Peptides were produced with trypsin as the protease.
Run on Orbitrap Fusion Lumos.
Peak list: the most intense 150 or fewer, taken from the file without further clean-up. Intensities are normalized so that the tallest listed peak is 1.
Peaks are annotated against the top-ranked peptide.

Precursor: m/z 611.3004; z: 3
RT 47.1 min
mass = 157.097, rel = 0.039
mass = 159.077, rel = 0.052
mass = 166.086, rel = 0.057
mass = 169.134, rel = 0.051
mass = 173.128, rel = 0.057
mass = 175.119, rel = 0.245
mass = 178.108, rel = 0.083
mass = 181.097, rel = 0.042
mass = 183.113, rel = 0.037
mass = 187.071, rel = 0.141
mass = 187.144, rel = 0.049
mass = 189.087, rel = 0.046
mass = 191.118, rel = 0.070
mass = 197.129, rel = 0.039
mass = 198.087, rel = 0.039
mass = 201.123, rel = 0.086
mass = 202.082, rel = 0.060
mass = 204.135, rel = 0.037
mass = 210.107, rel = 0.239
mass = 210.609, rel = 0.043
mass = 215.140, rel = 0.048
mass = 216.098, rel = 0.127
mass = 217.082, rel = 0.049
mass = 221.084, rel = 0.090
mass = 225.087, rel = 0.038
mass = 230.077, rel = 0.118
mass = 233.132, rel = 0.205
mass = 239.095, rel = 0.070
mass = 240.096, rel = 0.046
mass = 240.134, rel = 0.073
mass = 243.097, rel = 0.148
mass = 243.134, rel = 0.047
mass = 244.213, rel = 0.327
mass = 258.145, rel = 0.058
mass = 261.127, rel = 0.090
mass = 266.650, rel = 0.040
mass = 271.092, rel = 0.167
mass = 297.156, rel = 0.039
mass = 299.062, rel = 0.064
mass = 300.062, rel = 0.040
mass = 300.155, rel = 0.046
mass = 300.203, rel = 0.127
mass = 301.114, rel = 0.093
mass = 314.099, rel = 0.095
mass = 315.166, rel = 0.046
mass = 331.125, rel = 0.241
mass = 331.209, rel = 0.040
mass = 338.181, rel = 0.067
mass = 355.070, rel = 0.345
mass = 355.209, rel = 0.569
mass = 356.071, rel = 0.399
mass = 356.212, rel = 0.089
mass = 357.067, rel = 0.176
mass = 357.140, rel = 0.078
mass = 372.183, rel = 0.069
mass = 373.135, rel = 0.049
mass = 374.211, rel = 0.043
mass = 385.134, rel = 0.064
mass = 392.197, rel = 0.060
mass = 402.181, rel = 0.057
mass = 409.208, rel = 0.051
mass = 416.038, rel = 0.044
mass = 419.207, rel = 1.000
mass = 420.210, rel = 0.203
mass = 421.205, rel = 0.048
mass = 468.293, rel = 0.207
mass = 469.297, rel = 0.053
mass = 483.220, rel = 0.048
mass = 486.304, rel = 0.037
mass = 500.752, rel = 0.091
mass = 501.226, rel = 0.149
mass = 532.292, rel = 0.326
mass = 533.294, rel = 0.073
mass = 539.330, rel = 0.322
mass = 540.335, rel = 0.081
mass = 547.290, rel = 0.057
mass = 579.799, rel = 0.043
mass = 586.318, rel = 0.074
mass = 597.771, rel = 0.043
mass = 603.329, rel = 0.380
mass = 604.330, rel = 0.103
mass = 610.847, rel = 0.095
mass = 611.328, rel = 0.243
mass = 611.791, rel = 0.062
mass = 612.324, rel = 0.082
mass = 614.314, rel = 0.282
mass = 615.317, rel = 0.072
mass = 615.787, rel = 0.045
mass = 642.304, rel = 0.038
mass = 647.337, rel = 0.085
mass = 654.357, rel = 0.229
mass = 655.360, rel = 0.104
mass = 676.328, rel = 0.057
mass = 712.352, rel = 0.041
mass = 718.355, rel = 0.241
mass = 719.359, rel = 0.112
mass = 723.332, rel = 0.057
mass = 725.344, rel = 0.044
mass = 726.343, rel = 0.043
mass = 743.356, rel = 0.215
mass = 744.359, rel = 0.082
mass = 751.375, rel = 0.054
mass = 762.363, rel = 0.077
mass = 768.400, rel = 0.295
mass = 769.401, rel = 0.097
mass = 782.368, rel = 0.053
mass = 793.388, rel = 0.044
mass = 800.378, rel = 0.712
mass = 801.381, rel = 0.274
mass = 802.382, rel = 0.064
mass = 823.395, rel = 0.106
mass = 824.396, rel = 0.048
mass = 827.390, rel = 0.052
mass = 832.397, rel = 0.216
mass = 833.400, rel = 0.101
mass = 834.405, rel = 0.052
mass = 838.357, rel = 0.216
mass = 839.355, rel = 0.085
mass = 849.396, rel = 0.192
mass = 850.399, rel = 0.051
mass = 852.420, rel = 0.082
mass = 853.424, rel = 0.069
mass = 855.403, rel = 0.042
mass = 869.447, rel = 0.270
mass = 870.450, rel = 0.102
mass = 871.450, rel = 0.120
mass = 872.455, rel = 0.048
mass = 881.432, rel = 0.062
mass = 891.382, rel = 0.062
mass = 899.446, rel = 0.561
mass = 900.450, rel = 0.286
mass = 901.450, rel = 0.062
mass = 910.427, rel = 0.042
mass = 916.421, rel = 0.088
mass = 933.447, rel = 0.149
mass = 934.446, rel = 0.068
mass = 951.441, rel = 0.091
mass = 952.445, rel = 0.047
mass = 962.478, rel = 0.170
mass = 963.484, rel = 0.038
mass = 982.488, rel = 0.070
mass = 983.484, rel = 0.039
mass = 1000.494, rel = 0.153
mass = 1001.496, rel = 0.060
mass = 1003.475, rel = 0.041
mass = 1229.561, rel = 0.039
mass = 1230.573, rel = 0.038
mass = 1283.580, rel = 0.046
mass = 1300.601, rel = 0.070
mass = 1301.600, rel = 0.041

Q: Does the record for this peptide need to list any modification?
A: Yes. To report: oxidation on M16.

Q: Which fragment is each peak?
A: {"175.119": "y1+", "419.207": "y3+", "210.107": "y3++", "532.292": "y4+", "266.650": "y4++", "603.329": "y5+", "718.355": "y6+", "832.397": "y7+", "933.447": "y8+", "315.166": "b3+", "372.183": "b4+", "501.226": "b5+", "614.314": "b6+", "743.356": "b7+", "800.378": "b8+", "899.446": "b9+", "1000.494": "b10+", "500.752": "b10++", "1229.561": "b12+", "1300.601": "b13+", "355.209": "y3-CH4SO+", "402.181": "y3-NH3+", "178.108": "y3-CH4SO++", "468.293": "y4-CH4SO+", "539.330": "y5-CH4SO+", "654.357": "y6-CH4SO+", "768.400": "y7-CH4SO+", "869.447": "y8-CH4SO+", "916.421": "y8-NH3+", "297.156": "b3-H2O+", "483.220": "b5-H2O+", "725.344": "b7-H2O+", "782.368": "b8-H2O+", "881.432": "b9-H2O+", "982.488": "b10-H2O+", "1283.580": "b13-NH3+", "586.318": "a6+", "871.450": "a9+", "157.097": "int(GV)", "159.077": "int(GE-CO)", "173.128": "int(VT-CO)", "183.113": "int(VT-H2O)", "187.071": "int(GE)", "198.087": "int(TN-H2O)", "201.123": "int(VT)", "202.082": "int(ND-CO)", "215.140": "int(EI-CO)", "216.098": "int(TN)", "230.077": "int(ND)", "240.134": "int(GVT-H2O)", "243.134": "int(EI)", "258.145": "int(GVT)", "300.155": "int(GEI)", "301.114": "int(NDA)", "331.125": "int(TND)", "373.135": "int(GEGE)", "210.609": "y3++ 13C", "356.212": "y3-CH4SO+ 13C", "420.210": "y3+ 13C", "469.297": "y4-CH4SO+ 13C", "533.294": "y4+ 13C", "540.335": "y5-CH4SO+ 13C", "604.330": "y5+ 13C", "615.317": "b6+ 13C", "655.360": "y6-CH4SO+ 13C", "719.359": "y6+ 13C", "744.359": "b7+ 13C", "769.401": "y7-CH4SO+ 13C", "801.381": "b8+ 13C", "802.382": "b8+ 13C2", "833.400": "y7+ 13C", "834.405": "y7+ 13C2", "870.450": "y8-CH4SO+ 13C", "872.455": "a9+ 13C", "900.450": "b9+ 13C", "901.450": "b9+ 13C2", "934.446": "y8+ 13C", "983.484": "b10-H2O+ 13C", "1001.496": "b10+ 13C", "1230.573": "b12+ 13C", "1301.600": "b13+ 13C"}

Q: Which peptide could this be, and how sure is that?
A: KGEGEIEGVTNDALPM[Oxidation]R
Estimated probability: 99%

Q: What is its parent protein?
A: 40S ribosomal protein S6 (EHI_124190, B1N350), residues 258 to 274; the same sequence is also encoded elsewhere (other genes: 3).